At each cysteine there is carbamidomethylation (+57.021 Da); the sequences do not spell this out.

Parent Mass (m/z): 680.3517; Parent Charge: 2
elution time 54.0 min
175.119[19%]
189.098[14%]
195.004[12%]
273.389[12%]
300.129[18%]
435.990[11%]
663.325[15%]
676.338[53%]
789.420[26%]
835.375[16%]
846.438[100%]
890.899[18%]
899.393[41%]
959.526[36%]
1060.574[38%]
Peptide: NGQTLGIGSGNVSR
ID confidence: high
Mods: none; Calculated monoisotopic mass: 1358.6902 Da; Intensity explained: 68%; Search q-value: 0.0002; Organism: Aquifex aeolicus; Measured neutral mass: 1358.689 Da
Annotation:
175.119[19%] = y1
189.098[14%] = none
195.004[12%] = none
273.389[12%] = none
300.129[18%] = b3
435.990[11%] = none
663.325[15%] = none
676.338[53%] = y7
789.420[26%] = y8
835.375[16%] = none
846.438[100%] = y9
890.899[18%] = none
899.393[41%] = none
959.526[36%] = y10
1060.574[38%] = y11

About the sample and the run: Material from Aquifex aeolicus was analysed. Conditions of this sample: strain: VF5; material: cells; medium: SME mineral medium with H2/CO2 and thiosulfate; time: late exponential phase; extract: soluble fraction. Protease for the digest: trypsin. Fragmentation was carried out by HCD, with Q Exactive as the instrument.